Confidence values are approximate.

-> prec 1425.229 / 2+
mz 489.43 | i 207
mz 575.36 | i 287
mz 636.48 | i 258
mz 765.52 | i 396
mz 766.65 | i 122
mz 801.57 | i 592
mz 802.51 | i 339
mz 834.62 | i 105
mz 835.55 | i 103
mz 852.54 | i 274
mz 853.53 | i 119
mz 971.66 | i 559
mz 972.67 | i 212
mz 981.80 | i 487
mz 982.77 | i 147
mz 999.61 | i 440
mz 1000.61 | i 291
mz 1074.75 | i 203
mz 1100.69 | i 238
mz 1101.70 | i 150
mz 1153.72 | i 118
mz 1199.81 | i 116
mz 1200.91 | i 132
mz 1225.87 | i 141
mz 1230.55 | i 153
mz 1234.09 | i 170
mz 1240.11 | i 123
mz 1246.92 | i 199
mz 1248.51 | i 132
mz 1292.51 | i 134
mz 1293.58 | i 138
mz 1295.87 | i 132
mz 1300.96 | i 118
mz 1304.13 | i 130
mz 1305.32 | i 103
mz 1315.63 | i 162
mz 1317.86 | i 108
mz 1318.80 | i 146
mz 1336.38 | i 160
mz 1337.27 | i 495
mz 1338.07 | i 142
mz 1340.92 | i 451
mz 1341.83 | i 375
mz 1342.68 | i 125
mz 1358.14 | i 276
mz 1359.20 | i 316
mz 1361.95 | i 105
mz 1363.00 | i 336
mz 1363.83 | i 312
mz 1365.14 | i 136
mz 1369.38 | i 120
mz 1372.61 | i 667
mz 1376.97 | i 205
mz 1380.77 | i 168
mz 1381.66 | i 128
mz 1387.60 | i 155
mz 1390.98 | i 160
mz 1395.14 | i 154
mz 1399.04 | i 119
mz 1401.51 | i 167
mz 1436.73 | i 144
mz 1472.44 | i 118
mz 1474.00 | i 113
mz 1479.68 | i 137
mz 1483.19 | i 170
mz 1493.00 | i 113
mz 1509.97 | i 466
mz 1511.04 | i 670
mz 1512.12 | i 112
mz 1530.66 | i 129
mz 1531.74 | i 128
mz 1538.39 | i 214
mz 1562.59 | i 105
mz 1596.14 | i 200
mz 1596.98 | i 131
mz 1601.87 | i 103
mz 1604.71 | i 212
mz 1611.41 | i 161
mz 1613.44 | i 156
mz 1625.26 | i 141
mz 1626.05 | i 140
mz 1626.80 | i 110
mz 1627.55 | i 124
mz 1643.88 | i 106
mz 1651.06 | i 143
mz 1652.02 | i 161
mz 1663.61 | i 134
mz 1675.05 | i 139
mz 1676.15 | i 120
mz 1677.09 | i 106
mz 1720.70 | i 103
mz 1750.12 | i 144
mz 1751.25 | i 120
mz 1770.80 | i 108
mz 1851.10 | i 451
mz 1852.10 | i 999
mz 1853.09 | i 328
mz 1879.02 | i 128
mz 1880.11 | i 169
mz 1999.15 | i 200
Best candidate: (+304.21)-ALFESFPEDFYVEGLPEGVPFR
Estimated probability: 99%
Intensity explained: 42%
Bonds covered: 13 of 21
Measured neutral mass: 2848.443 Da
Termini: one end was not made by the enzyme
Order not fixed by the main ion series: A1-L2, P7-E8, G14-L15, P16-E17, G18-R22
Matched peaks:
801.57 → y7
971.66 → y9
981.80 → b6-H2O
1509.97 → y13
1340.92 → b9
1851.10 → y16
999.61 → b6
765.52 → b4
1341.83 → b9 M+1
802.51 → y7 M+1
1363.00 → y12
1363.83 → y12 M+1
1000.61 → b6 M+1
575.36 → y5
852.54 → b5
636.48 → b3
1100.69 → y10
972.67 → y9 M+1
489.43 → b2
1880.11 → b13 M+1
1652.02 → b11 M+1
1101.70 → y10 M+1
982.77 → b6-H2O M+1
1750.12 → b12
1651.06 → b11
1225.87 → b8
1879.02 → b13
766.65 → b4 M+1
1751.25 → b12 M+1
853.53 → b5 M+1
1199.81 → y11
834.62 → b5-H2O

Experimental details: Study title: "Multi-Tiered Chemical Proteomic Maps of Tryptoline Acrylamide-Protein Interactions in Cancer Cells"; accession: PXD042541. This one is from Homo sapiens. Conditions of this sample: strain: Ramos; material: cells. Digestion of the proteins employed trypsin. Fragmentation was done with CID. Expect fragment mass errors of up to 0.5 m/z.